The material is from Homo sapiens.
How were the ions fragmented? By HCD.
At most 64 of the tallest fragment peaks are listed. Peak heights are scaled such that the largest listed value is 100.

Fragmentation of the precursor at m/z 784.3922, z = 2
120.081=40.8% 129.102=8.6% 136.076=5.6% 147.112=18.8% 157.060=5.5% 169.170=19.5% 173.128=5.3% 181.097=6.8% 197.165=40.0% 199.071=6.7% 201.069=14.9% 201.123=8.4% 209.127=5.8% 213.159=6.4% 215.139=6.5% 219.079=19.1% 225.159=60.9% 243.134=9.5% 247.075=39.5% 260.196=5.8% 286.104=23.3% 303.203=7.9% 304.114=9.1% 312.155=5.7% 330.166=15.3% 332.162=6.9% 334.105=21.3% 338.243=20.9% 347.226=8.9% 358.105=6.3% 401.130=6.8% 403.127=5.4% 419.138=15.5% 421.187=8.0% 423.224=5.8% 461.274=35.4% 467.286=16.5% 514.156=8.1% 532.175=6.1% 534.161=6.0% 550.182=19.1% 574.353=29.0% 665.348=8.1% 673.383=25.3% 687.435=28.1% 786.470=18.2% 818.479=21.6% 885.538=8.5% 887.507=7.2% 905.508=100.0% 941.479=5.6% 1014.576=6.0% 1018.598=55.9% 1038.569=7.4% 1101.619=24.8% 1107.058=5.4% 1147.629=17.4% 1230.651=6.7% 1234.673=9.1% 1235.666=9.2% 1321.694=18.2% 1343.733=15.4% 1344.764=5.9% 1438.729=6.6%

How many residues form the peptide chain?
Number of residues: 14.

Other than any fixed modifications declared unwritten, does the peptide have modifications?
No reportable modification.

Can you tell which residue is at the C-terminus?
The residue is lysine (K).

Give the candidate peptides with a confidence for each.
MDSSEISMIINSIK, 99%

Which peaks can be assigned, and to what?
129.102 [y1-18]; 147.112 [y1]; 173.128 [internal-IS-28]; 201.123 [internal-IS]; 215.139 [internal-EI-28]; 219.079 [a2]; 243.134 [internal-EI]; 247.075 [b2]; 260.196 [y2]; 286.104 [internal-SSE-18]; 304.114 [internal-SSE]; 312.155 [internal-SEI-18]; 330.166 [internal-SEI]; 332.162 [internal-ISM]; 334.105 [b3]; 347.226 [y3]; 403.127 [b4-18]; 419.138 [internal-DSSE]; 461.274 [y4]; 532.175 [b5-18]; 550.182 [b5]; 574.353 [y5]; 687.435 [y6]; 818.479 [y7]; 887.507 [y8-18]; 905.508 [y8]; 1018.598 [y9]; 1147.629 [y10]; 1234.673 [y11]; 1235.666 [y11 isotope]; 1321.694 [y12]

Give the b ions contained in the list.
b2, b3 and b5.

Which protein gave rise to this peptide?
Bromodomain-containing protein 8 (BRD8, Q9H0E9), residues 355 to 368.